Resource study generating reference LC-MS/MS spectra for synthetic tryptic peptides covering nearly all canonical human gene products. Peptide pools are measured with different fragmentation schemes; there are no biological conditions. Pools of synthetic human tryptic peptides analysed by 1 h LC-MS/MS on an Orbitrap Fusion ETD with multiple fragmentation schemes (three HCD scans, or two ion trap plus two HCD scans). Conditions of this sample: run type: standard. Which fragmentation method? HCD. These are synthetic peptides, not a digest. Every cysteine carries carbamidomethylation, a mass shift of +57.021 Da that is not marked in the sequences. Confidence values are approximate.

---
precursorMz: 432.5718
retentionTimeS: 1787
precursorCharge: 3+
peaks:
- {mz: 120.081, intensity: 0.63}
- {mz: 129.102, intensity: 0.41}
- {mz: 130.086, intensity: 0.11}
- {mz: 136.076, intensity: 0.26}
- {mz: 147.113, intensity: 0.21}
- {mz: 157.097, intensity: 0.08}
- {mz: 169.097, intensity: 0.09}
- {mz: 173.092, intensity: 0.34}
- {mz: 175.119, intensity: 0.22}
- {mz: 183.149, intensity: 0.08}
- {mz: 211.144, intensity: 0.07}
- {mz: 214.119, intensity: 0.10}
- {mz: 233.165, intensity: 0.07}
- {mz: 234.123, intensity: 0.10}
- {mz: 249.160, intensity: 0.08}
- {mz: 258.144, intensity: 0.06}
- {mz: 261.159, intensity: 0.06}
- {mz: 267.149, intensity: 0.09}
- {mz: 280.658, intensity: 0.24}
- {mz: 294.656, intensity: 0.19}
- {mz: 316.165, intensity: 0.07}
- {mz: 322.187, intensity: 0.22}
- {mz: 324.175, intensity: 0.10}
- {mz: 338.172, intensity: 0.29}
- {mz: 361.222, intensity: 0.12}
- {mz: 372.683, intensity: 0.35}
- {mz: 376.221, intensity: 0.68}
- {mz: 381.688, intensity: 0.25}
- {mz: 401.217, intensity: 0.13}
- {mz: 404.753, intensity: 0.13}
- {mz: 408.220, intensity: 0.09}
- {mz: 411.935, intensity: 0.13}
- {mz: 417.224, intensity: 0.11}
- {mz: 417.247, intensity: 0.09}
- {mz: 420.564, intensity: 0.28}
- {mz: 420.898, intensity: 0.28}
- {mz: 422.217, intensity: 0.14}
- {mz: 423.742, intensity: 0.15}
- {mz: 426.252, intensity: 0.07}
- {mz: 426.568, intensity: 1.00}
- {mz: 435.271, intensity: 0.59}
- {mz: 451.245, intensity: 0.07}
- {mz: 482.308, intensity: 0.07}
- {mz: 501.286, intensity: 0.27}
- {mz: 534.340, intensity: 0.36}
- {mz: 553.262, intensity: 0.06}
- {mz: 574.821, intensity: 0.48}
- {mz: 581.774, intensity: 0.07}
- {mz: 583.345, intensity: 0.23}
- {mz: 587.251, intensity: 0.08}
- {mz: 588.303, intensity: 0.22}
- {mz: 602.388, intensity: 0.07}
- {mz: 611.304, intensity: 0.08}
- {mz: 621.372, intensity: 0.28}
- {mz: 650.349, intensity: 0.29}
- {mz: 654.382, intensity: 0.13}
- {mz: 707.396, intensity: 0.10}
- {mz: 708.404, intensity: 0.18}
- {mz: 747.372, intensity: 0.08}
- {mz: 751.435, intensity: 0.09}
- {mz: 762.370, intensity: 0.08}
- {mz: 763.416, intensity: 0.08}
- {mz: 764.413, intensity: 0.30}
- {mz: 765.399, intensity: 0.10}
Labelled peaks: 175.119: y1 +R; 322.187: y2 +F; 435.271: y3 +L; 534.340: y4 +V; 621.372: y5 +S; 708.404: y6 +S; 501.286: y8++ +RH; 574.821: y9++ +F; 451.245: b3 +FFR; 588.303: b4 +H; 294.656: b4++; 338.172: b5++ +S; 762.370: b6 +S; 381.688: b6++; 372.683: b6-H2O++; 422.217: b7-H2O++; 267.149: a2; 426.568: prec-H2O+++; 233.165: internal LF-CO; 261.159: internal LF; 120.081: immonium F
Sequences that fit:
* FFRHSSVLFR, confident
Calculated mass: 1294.6935 Da
Error: +0.1 ppm
Order taken from the database: none